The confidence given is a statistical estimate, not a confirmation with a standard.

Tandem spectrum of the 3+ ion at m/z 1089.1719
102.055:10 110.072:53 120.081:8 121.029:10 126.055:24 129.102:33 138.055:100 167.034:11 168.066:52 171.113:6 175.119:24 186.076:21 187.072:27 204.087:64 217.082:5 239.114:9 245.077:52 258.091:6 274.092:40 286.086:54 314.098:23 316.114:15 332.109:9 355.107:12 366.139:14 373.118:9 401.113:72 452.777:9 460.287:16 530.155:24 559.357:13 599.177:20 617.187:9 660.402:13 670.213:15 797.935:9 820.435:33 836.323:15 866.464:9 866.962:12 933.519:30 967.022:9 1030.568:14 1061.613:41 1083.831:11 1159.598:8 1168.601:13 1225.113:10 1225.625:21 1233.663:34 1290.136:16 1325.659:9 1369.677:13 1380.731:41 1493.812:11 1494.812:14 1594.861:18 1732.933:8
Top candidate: C[+39.9949]AADESAENC[+57.0215]DKSLHTLFGDKLC[+57.0215]TVATLR
Match confidence: moderate, 70%
Matched peaks: 175.119 [y1]; 460.287 [y4]; 559.357 [y5]; 660.402 [y6]; 820.435 [y7]; 933.519 [y8]; 1061.613 [y9]; 1233.663 [y11]; 1380.731 [y12]; 1493.812 [y13]; 1594.861 [y14]; 797.935 [y14 2+]; 866.464 [y15 2+]; 1030.568 [y18 2+]; 1225.113 [y21 2+]; 286.086 [b3]; 401.113 [b4]; 530.155 [b5]; 617.187 [b6]; 836.323 [b15 2+]; 599.177 [b6-H2O]; 670.213 [b7-H2O]; 258.091 [a3]; 373.118 [a4]; 171.113 [int VA]; 187.072 [int AD]; 217.082 [int ES]; 239.114 [int HT]; 245.077 [int DE]; 314.098 [int DES-H2O]; 316.114 [int ADE]; 332.109 [int DES]; 102.055 [immonium E]; 110.072 [immonium H]; 120.081 [immonium F]; 866.962 [y15 2+ isotope]; 1225.625 [y21 2+ isotope]; 1494.812 [y13 isotope]

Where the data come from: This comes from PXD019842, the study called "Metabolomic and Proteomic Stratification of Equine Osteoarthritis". organism=Equus caballus. Recorded for this sample: material: synovial fluid; extract: native (no depletion). Digested with trypsin. Tandem mass spectra were obtained on Q Exactive.